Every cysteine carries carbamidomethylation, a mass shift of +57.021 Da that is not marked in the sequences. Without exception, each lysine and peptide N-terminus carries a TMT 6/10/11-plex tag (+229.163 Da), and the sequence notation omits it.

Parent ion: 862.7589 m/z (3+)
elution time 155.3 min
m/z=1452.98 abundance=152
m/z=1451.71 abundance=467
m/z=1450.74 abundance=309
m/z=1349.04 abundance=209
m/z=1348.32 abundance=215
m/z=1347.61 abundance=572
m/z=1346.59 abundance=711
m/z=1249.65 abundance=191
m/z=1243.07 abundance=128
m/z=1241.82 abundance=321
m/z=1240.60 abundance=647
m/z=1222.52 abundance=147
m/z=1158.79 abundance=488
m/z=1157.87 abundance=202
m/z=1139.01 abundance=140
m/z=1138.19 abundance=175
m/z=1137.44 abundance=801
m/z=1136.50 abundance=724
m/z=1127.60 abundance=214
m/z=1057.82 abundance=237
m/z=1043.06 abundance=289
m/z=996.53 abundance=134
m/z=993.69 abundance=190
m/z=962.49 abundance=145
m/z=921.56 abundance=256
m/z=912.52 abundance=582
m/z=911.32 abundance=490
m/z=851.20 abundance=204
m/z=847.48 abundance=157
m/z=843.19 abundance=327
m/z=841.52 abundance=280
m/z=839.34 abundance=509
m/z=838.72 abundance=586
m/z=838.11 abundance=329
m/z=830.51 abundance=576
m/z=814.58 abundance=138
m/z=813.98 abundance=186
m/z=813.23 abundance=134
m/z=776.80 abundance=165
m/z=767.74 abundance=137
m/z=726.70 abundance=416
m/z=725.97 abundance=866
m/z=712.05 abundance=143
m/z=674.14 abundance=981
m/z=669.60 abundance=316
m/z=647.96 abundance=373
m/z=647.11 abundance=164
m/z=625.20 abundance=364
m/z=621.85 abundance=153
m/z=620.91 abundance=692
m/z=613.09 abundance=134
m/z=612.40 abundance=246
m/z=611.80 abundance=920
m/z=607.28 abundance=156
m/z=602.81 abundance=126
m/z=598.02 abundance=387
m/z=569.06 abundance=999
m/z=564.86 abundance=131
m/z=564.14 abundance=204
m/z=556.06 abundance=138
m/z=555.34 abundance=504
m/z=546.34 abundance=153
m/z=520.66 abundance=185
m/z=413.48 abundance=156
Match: LQTHDESSLPLPQPS[Phospho]PFMPR
Certainty: very high
Other candidates: -
PTMs: phosphorylation on S15
Elemental formula: C109[13C]4H178N28[15N]O36PS
Calculated monoisotopic mass: 2585.2552 Da
Precursor error: -0.1 ppm
From protein: Regulating synaptic membrane exocytosis protein 1 (Rims1, Q99NE5)
Residues: 702-721
Organism: Mus musculus
Observed mass: 2585.255 Da
Assignments:
y5: 647.11
y7: 911.32
y9: 1136.50
y10: 1249.65
y10 2+: 625.20
y11: 1346.59
y11 2+: 674.14
b8: 1127.60
b8 2+: 564.14
b9: 1240.60
b9 2+: 620.91
b10 2+: 669.60
b11: 1450.74
b11 2+: 725.97
b13 2+: 838.72
y7-H3PO4: 813.23
b9-H2O: 1222.52
b15-H3PO4 2+: 921.56
b7 2+ or y8 2+: 520.66
b19-H3PO4 2+ or b18 2+: 1157.87
precursor-H3PO4 3+: 830.51
y11 isotope: 1347.61

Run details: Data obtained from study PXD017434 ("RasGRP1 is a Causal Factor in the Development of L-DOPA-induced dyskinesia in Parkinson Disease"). The sample originates from Mus musculus. Conditions of this sample: material: striatum; treatment: L-DOPA; extract: phosphopeptide enrichment (Fe-NTA). The digesting enzyme was trypsin. Instrument: Orbitrap Fusion, CID. Low-resolution MS/MS; allow 0.5 m/z on fragment masses.